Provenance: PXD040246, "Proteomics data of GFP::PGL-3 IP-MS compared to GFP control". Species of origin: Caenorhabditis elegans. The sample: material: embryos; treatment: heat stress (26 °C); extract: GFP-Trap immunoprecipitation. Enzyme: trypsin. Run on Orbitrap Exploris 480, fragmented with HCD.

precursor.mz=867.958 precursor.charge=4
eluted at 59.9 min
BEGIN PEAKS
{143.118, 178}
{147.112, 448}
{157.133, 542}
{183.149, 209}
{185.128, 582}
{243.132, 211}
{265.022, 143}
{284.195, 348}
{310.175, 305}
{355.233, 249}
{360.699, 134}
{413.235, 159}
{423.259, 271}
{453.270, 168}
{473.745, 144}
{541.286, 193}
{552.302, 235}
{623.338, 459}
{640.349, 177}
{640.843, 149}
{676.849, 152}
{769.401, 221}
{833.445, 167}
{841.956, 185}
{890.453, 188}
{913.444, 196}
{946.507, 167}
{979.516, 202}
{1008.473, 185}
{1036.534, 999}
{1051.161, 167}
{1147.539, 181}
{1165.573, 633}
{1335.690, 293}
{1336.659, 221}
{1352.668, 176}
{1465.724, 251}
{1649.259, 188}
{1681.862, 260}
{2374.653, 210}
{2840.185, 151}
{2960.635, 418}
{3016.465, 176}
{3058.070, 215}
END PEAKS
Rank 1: AIVAGEVEPTKEQIDTPILEGLEGDQLAELYK (99%)
PTMs: none | Calculated mass: 3467.7923 Da | Share of listed intensity explained: 60% | Cleavages seen: 16 of 31 | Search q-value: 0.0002 | Protein match: Nucleosome assembly protein 1-like 1 (nap-1, Q19007) | Taxon: Caenorhabditis elegans | Precursor neutral mass: 3467.803 Da
Marked peaks: 147.112: y1, 157.133: a2, 185.128: b2, 243.132: int(LE), 284.195: b3, 310.175: y2, 355.233: b4, 413.235: int(ILEG), 423.259: y3, 453.270: int(PILE), 552.302: y4, 623.338: y5, 676.849: b13 2+, 769.401: b8, 946.507: b18 2+, 979.516: y8, 1036.534: y9, 1165.573: y10, 1335.690: y12, 1681.862: b16